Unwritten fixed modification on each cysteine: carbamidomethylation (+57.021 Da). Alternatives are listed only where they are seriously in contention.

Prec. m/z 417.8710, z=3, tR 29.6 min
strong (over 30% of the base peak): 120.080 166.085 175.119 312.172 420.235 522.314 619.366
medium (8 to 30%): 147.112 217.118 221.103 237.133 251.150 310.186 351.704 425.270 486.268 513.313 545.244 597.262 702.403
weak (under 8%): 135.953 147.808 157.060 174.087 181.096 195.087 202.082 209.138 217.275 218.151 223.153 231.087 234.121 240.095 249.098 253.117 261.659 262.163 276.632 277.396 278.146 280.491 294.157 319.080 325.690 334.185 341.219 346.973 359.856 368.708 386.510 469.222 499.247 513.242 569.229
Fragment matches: y(5) at 619.37; y(7)-H3PO4^2+ at 420.24; y(4) at 522.31; y(2) at 312.17; y(1) at 175.12; int LH at 251.15; y(5)^2+ at 310.19; y(6)-H3PO4^2+ at 351.70; y(6)-H3PO4 at 702.40; a(2) at 174.09; int HT[+79.9663] at 319.08; y(7)^2+ at 469.22; y(4)^2+ at 261.66; b(2) at 202.08; int LH-CO at 223.15
Top candidate: NSLHT[+79.9663]PPLHR
Confidence: 0.99
Modifications: phosphorylation on T5; Elemental formula: C51H83N18O17P; Precursor mass error: -0.8 ppm; Bonds covered: 6 of 9; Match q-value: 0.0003; Protein: Protein-tyrosine kinase 2-beta (PTK2B, Q14289); Specificity: one end was not made by the enzyme

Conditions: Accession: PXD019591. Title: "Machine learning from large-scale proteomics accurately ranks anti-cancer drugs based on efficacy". Sampled organism(s): Homo sapiens. Sample details: material: cancer cell line. The protein sample was treated with trypsin for digestion. Measurements were performed with Q Exactive Plus as the instrument.